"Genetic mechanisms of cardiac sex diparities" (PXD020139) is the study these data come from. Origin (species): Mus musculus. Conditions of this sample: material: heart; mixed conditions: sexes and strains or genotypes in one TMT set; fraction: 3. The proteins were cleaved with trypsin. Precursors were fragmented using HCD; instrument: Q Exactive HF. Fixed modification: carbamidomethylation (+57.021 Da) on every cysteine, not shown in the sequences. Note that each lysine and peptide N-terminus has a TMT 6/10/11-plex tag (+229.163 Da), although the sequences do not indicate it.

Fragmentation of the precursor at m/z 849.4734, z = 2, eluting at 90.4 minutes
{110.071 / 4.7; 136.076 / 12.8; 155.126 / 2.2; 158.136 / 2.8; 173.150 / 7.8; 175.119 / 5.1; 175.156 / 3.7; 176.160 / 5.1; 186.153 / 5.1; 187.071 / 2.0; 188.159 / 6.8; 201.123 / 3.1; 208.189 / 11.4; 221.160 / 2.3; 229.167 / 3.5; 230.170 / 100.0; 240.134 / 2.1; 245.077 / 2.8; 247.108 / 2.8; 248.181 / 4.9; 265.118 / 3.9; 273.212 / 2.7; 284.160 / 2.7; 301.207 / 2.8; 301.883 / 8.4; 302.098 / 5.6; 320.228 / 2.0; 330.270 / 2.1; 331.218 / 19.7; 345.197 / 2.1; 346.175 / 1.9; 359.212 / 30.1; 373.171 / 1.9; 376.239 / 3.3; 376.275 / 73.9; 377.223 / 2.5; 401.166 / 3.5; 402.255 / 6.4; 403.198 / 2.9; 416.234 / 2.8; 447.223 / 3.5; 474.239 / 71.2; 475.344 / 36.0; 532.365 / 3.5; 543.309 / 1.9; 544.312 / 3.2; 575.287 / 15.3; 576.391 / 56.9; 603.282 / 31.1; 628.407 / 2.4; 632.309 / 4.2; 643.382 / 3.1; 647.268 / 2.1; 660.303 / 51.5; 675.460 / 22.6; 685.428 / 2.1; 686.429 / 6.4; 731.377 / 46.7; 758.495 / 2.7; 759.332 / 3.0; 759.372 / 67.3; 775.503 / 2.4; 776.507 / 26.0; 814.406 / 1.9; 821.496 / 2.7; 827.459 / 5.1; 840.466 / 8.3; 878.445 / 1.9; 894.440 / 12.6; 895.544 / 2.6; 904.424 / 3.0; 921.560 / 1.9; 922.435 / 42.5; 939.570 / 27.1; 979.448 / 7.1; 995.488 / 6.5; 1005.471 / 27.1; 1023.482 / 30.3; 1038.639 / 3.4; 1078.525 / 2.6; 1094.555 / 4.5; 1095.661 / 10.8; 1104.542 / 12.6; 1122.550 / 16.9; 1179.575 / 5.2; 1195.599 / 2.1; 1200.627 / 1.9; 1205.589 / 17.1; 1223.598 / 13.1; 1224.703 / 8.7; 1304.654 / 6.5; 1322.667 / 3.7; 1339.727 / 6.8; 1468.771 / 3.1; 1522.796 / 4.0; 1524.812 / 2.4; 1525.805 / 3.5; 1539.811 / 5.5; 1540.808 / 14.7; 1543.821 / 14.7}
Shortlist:
* EDEGVYTVTVK - confident
Molecular formula: C70[13C]8H126N14[15N]2O25
Calculated mass: 1696.9289 Da
Mass error: +2.0 ppm
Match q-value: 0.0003
Protein match: Myosin-binding protein C, cardiac-type (Mybpc3, O70468)
Species: Mus musculus
Order not fixed by the main ion series: none
Peaks accounted for: 230.170 = whole tag, 376.275 = y_1, 474.239 = b_2, 759.372 = b_5, 576.391 = y_3, 660.303 = b_4, 731.377 = a_5, 922.435 = b_6, 475.344 = y_2, 603.282 = b_3, 1023.482 = b_7, 359.212 = b_1, 939.570 = y_6, 1005.471 = b_7-H2O, 776.507 = y_5, 675.460 = y_4, 331.218 = a_1, 1205.589 = b_9-H2O, 1122.550 = b_8, 575.287 = a_3, 1223.598 = b_9, 136.076 = immonium Y, 894.440 = a_6, 1104.542 = b_8-H2O, 1095.661 = y_8, 1224.703 = y_9, 840.466 = prec-H2O++, 1339.727 = y_10, 1304.654 = b_10-H2O, 995.488 = a_7, 302.098 = DEG internal, 1094.555 = a_8, 632.309 = a_4, 265.118 = YT internal, 1322.667 = b_10, 401.166 = DEGV internal, 1038.639 = y_7, 201.123 = TV internal, 904.424 = b_6-H2O, 245.077 = DE internal, 247.108 = YT-H2O internal, 758.495 = y_5-H2O, 1195.599 = a_9, 187.071 = EG internal, 921.560 = y_6-H2O